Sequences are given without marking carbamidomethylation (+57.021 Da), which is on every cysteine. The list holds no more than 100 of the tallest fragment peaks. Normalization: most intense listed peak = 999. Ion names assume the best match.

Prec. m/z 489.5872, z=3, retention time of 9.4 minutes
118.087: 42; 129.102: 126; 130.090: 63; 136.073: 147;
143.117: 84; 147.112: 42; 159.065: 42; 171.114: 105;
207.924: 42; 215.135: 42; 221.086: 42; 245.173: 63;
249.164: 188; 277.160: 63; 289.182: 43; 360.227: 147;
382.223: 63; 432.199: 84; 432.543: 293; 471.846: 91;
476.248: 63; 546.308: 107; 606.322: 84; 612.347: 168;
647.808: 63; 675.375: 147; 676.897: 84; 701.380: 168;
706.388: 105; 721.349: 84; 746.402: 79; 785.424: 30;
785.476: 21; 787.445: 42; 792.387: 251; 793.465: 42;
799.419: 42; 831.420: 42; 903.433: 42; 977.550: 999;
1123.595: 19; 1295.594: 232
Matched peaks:
129.102  y1-H2O
136.073  immonium Y
147.112  y1
289.182  y3
360.227  y4
606.322  b5
675.375  y7
721.349  b6
746.402  y8
792.387  b7
903.433  b8-H2O
Rank 1: KVTNYDAESVAAAK
Confidence in the match: probable, 90%
Modifications: none; Monoisotopic mass: 1465.7413 Da; Precursor mass error: -1.0 ppm; Intensity explained: 25%; Cleavages seen: 6 of 13; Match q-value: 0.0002; Observed mass: 1465.740 Da; Residues whose order the peaks leave open: K1-Y5, E8-V10

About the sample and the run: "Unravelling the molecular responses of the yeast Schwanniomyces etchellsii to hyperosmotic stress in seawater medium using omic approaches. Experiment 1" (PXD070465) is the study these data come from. The sample: organism: Schwanniomyces etchellsii; strain: CECT 11406; material: yeast cells. The protease here was trypsin. Run on TripleTOF 6600+.